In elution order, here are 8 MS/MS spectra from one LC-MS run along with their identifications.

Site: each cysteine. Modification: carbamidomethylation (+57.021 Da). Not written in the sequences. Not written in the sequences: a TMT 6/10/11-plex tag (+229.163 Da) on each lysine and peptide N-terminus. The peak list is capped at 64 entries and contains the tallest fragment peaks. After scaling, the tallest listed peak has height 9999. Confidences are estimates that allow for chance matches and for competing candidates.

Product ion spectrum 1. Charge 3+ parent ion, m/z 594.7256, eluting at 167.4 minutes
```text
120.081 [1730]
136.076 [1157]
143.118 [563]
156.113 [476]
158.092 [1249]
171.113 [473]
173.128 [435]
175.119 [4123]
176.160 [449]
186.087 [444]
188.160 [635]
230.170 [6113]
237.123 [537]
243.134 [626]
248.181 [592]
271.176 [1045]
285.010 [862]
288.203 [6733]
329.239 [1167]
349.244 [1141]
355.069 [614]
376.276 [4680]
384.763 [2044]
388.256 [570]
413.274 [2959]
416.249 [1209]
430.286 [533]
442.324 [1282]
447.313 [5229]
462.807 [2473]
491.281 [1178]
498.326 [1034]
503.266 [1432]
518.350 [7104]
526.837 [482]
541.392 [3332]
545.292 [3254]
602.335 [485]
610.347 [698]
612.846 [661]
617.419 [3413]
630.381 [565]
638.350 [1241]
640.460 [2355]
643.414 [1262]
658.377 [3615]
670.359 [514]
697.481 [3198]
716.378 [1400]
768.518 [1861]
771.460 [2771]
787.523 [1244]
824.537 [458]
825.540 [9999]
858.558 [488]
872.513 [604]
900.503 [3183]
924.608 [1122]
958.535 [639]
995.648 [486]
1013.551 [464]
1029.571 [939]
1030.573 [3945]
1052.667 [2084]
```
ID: VIVVGAGVAGLVAAK
Posterior probability: 99%
Next best: nothing close
Modified residues: only the fixed ones | Explained intensity: 48%
Fragment ions:
y1 376.276
y2 447.313
y3 518.350
y4 617.419
y6 787.523
y7 858.558
b1 329.239
b2 442.324
b3 541.392
b4 640.460
b5 697.481
b6 768.518
b7 825.540
b8 924.608
b9 995.648
b10 1052.667
y2-NH3 430.286
internal-VA-CO 143.118
internal-VA 171.113
internal-GAG 186.087
whole tag 230.170

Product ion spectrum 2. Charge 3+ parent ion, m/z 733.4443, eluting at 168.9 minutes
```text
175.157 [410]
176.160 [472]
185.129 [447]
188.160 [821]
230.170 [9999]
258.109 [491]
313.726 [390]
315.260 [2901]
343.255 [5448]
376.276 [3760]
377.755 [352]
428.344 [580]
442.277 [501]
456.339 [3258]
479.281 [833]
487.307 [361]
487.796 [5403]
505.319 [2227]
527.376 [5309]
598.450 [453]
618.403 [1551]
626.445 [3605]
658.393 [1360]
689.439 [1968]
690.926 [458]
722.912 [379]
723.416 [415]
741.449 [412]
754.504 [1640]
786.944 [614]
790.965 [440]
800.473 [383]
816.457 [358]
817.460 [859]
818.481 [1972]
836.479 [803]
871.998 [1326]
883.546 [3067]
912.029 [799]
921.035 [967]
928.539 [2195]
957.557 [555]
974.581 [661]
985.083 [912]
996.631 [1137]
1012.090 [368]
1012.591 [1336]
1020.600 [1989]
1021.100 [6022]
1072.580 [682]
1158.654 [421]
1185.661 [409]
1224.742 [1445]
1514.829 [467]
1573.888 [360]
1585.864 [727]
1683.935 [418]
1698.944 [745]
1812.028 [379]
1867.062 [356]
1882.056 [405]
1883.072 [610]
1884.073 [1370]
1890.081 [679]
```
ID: LLAVQELLDREALEK
Posterior probability: 99%
Next best: nothing close
Modified residues: only the fixed ones | Explained intensity: 75%
Fragment ions:
y1 376.276
y2 505.319
y3 618.403
y4 689.439
y5 818.481
y6 974.581
y6++ 487.796
y9++ 658.393
y10++ 722.912
y11++ 786.944
y12++ 836.479
y13++ 871.998
y14++ 928.539
b1 343.255
b2 456.339
b3 527.376
b4 626.445
b5 754.504
b6 883.546
b7 996.631
b9 1224.742
b10++ 690.926
b12++ 790.965
b14++ 912.029
y2-H2O 487.307
y5-H2O 800.473
y6-NH3 957.557
y6-NH3++ 479.281
y7-NH3 1072.580
y8-NH3 1185.661
a1 315.260
a2 428.344
a4 598.450
internal-LA 185.129
internal-QE 258.109
whole tag 230.170
y10++ M+1 723.416

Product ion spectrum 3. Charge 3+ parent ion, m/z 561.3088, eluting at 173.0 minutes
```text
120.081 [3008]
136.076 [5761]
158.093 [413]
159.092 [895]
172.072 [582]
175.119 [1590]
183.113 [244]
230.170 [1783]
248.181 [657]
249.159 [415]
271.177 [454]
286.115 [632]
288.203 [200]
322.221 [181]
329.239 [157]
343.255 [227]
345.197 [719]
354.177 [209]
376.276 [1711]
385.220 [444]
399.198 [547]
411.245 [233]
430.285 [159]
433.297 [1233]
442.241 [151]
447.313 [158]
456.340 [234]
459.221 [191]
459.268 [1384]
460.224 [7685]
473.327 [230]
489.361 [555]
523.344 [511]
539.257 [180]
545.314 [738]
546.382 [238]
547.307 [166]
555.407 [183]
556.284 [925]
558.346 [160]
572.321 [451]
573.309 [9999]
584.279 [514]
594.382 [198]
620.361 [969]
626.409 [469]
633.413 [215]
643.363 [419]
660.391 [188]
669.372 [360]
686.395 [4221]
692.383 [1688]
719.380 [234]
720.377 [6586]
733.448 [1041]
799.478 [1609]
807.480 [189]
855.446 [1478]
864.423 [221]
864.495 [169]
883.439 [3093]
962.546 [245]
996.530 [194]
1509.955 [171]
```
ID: DDIFYILNGNIR
Posterior probability: 99%
Next best: nothing close
Modified residues: only the fixed ones | Explained intensity: 79%
Fragment ions:
y1 175.119
y2 288.203
y4 459.268
y6 686.395
y7 799.478
y8 962.546
b1 345.197
b2 460.224
b3 573.309
b4 720.377
b5 883.439
b6 996.530
y1-NH3 158.093
y2-NH3 271.177
y3-NH3 385.220
y4-NH3 442.241
y5-NH3 556.284
a3 545.314
a4 692.383
a5 855.446
internal-NG 172.072
internal-NGN 286.115
internal-LNGN 399.198
immonium F 120.081
immonium Y 136.076
whole tag 230.170

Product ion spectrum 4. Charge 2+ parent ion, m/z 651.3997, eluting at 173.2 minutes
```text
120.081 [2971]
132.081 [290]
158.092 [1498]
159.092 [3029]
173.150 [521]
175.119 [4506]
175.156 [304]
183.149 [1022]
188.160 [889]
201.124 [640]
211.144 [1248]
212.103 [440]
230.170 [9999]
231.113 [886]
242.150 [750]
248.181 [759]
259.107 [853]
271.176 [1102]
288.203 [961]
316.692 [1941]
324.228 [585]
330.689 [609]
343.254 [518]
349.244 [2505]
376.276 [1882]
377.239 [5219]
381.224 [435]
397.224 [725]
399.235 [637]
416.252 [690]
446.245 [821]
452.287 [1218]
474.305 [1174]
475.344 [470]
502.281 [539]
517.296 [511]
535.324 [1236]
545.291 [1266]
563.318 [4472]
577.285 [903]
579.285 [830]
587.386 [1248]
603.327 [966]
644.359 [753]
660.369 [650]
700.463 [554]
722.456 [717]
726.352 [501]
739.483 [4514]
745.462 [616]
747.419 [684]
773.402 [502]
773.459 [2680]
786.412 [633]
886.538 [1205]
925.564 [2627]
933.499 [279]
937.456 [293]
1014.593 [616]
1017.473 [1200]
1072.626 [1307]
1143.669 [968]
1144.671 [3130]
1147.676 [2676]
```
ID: FWPIIQIR
Posterior probability: 99%
Next best: nothing close
Modified residues: only the fixed ones | Explained intensity: 63%
Fragment ions:
y1 175.119
y2 288.203
y6 739.483
y7 925.564
b1 377.239
b2 563.318
b3 660.369
b4 773.459
b5 886.538
b6 1014.593
y1-NH3 158.092
y2-NH3 271.176
y3-NH3 399.235
y6-NH3 722.456
a1 349.244
a2 535.324
a4 745.462
internal-PI-CO 183.149
internal-PI 211.144
internal-IQ 242.150
internal-PII 324.228
internal-WPI 397.224
internal-PIIQ 452.287
immonium F 120.081
immonium W 159.092
whole tag 230.170

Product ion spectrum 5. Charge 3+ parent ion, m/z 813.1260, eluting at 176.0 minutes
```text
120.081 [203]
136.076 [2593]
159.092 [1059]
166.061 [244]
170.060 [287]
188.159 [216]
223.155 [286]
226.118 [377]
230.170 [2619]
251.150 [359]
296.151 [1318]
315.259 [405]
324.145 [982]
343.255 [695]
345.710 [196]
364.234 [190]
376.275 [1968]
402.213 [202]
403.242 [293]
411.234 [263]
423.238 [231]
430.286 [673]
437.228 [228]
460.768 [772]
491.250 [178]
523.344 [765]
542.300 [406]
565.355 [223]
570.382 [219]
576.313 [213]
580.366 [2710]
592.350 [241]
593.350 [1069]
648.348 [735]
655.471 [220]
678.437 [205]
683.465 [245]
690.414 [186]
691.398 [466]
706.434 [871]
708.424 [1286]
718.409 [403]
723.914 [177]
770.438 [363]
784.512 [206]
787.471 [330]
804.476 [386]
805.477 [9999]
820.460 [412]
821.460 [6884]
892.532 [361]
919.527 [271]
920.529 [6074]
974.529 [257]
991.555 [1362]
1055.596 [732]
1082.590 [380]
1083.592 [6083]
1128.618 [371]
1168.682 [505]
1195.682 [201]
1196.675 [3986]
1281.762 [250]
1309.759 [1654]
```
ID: LSYLDVYLIHWPQGFK
Posterior probability: 99%
Next best: nothing close
Modified residues: only the fixed ones | Explained intensity: 89%
Fragment ions:
y1 376.275
y2 523.344
y3 580.366
y4 708.424
y5 805.477
y5++ 403.242
y6 991.555
y7 1128.618
b1 343.255
b2 430.286
b3 593.350
b4 706.434
b5 821.460
b6 920.529
b7 1083.592
b8 1196.675
b9 1309.759
b10++ 723.914
y4-H2O 690.414
y4-NH3 691.398
y6-NH3 974.529
a1 315.259
a3 565.355
a4 678.437
a6 892.532
a7 1055.596
a8 1168.682
a9 1281.762
internal-IH-CO 223.155
internal-PQ 226.118
internal-IH 251.150
internal-HW-CO 296.151
internal-HW 324.145
internal-LIH 364.234
internal-IHW 437.228
internal-YLDV 491.250
immonium F 120.081
immonium Y 136.076
immonium W 159.092
whole tag 230.170

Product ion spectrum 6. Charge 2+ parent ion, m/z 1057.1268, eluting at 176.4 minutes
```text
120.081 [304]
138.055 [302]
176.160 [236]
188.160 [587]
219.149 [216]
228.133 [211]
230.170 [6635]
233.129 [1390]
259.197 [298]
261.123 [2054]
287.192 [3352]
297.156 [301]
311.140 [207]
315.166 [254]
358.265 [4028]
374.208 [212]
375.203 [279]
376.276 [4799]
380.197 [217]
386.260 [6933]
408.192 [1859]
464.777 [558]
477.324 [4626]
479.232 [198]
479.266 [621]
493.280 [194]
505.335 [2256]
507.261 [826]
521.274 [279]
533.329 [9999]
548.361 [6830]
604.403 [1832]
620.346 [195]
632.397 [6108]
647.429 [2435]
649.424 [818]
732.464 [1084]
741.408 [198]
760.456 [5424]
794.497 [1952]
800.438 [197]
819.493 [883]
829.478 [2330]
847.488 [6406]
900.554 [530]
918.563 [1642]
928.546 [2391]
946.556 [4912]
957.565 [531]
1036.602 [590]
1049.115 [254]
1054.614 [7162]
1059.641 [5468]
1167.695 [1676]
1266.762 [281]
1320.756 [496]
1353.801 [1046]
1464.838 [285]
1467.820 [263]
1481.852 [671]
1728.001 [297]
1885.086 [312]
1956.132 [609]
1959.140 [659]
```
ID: GVFVQSVLPYFVATK
Posterior probability: 99%
Next best: nothing close
Modified residues: only the fixed ones | Explained intensity: 94%
Fragment ions:
y1 376.276
y2 477.324
y3 548.361
y4 647.429
y5 794.497
y6 957.565
y7 1054.614
y8 1167.695
y9 1266.762
y10 1353.801
y11 1481.852
y13 1728.001
b1 287.192
b2 386.260
b3 533.329
b4 632.397
b5 760.456
b6 847.488
b7 946.556
b8 1059.641
y7-H2O 1036.602
y11-NH3 1464.838
b6-H2O 829.478
b7-H2O 928.546
a1 259.197
a2 358.265
a3 505.335
a4 604.403
a5 732.464
a6 819.493
a7 918.563
internal-VQ 228.133
internal-PY-CO 233.129
internal-PY 261.123
internal-VQS-H2O 297.156
internal-YF 311.140
internal-VQS 315.166
internal-LPY 374.208
internal-FVQ 375.203
internal-PYF 408.192
internal-PYFV 507.261
internal-LPYF 521.274
immonium F 120.081
whole tag 230.170

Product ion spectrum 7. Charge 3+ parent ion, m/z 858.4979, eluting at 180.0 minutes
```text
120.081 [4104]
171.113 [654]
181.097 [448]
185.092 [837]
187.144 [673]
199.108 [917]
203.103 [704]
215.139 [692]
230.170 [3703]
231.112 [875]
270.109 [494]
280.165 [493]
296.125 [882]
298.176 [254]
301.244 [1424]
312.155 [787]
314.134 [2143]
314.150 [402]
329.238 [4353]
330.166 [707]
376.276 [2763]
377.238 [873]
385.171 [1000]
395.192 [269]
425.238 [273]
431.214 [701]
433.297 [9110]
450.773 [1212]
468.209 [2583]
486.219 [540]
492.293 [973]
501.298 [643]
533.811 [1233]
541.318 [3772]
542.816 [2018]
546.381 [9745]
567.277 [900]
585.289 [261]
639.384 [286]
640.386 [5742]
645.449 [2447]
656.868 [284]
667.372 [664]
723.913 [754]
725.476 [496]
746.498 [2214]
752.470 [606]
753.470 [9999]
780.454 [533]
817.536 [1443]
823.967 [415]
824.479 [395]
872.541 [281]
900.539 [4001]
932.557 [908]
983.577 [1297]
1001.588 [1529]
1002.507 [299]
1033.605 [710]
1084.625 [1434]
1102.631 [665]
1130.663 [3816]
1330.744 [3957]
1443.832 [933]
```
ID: VPDVLFTTIDLPTDATVIGK
Posterior probability: 99%
Next best: nothing close
Modified residues: only the fixed ones | Explained intensity: 84%
Fragment ions:
y1 376.276
y2 433.297
y3 546.381
y4 645.449
y5 746.498
y6 817.536
y7 932.557
y8 1033.605
y9 1130.663
b1 329.238
b3 541.318
b4 640.386
b5 753.470
b6 900.539
b7 1001.588
b8 1102.631
b10 1330.744
b11 1443.832
b7-H2O 983.577
b8-H2O 1084.625
a1 301.244
a5 725.476
a6 872.541
internal-IG 171.113
internal-PT-H2O 181.097
internal-TT-H2O 185.092
internal-TI-CO 187.144
internal-PT 199.108
internal-TT 203.103
internal-TI 215.139
internal-PTD-H2O 296.125
internal-PDV 312.155
internal-PTD 314.134
internal-TID 330.166
internal-PTDA 385.171
internal-PDVL 425.238
internal-TTID 431.214
internal-PTDAT 486.219
internal-PTDATV 585.289
immonium F 120.081
whole tag 230.170

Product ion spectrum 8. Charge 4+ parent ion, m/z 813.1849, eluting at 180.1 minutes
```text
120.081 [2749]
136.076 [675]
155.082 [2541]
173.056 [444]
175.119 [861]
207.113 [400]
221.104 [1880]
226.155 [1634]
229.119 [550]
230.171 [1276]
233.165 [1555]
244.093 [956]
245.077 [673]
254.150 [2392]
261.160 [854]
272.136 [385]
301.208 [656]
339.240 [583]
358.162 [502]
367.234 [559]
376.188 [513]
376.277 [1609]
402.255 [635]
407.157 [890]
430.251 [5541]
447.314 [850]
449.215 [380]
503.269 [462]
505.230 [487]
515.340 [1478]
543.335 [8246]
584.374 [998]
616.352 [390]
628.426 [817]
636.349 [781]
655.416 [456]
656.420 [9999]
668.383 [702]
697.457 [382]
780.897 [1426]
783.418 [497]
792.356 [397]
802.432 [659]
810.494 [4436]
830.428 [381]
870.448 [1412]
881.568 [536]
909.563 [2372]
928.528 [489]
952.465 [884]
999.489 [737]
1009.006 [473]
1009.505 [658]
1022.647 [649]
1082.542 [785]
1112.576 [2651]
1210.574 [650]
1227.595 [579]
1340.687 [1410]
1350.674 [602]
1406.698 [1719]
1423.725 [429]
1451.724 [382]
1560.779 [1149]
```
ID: AEIIPGVLFIDEVHM[+15.9949]LDIESFSFLNR
Posterior probability: 99%
Next best: nothing close
Modified residues: oxidation on M15 | Explained intensity: 73%
Fragment ions:
y1 175.119
y5 636.349
y6 783.418
y7 870.448
y8 999.489
y9 1112.576
y10 1227.595
y11 1340.687
b1 301.208
b2 430.251
b3 543.335
b4 656.420
b6 810.494
b7 909.563
b8 1022.647
y2-NH3 272.136
y10-NH3 1210.574
y12-CH4SO 1423.725
y13-CH4SO 1560.779
a2 402.255
a3 515.340
a4 628.426
a7 881.568
internal-PG 155.082
internal-ID 229.119
internal-LF-CO 233.165
internal-DE 245.077
internal-PGV 254.150
internal-LF 261.160
internal-IDE 358.162
internal-IPGV 367.234
internal-FID 376.188
internal-FIDE 505.230
immonium F 120.081
whole tag 230.171

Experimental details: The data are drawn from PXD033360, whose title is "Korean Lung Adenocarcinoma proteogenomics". The sample analysed here came from Homo sapiens. The sample: material: lung tissue; clinical group: never-smoker lung adenocarcinoma without EGFR or ALK alteration; extract: tryptic peptides, high-pH reversed-phase fraction, global proteome; fraction: 11. Protease: trypsin. Spectra were acquired by HCD fragmentation; the instrument was Q Exactive.